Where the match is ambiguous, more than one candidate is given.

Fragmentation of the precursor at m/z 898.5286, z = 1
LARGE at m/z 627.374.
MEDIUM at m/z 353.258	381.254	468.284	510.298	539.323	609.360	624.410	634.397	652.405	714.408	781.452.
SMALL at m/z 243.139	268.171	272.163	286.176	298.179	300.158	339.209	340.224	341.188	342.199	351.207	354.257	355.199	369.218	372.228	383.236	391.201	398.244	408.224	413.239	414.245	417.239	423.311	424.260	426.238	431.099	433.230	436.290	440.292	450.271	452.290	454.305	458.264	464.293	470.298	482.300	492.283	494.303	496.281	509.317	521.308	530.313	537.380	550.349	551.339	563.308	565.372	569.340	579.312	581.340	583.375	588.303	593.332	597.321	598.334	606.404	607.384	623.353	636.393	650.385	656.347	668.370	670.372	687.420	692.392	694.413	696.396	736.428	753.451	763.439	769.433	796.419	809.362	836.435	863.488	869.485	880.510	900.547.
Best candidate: ALSPLGIEV
ID confidence: 0.99
PTMs: none
Formula: C41H71N9O13
Precursor mass error: +4.7 ppm
Share of listed intensity explained: 68%
Bond coverage: 7 of 8
Protein's organism: Homo sapiens
Order taken from the database: A1-L2
Assigned peaks: 243.139 internal-IE; 268.171 internal-PLG; 272.163 b3; 298.179 internal-LSP; 300.158 internal-GIE; 342.199 y3-H2O; 351.207 b4-H2O; 355.199 internal-SPLG; 369.218 b4; 381.254 internal-PLGI; 413.239 internal-LGIE; 417.239 y4; 454.305 a5; 464.293 b5-H2O; 482.300 b5; 510.298 internal-PLGIE; 521.308 b6-H2O; 539.323 b6; 609.360 y6-H2O; 624.410 a7; 627.374 y6; 634.397 b7-H2O; 652.405 b7; 696.396 y7-H2O; 714.408 y7; 753.451 a8; 763.439 b8-H2O; 781.452 b8; 880.510 p-H2O

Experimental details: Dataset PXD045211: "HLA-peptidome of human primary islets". Sample from Homo sapiens. The sample: material: pancreatic islets; clinical group: non-diabetic donor; treatment: none (untreated); extract: HLA class I-bound peptides (W6/32 immunoprecipitation). Note that the peptides were measured with no protease digestion. Instrument: timsTOF SCP.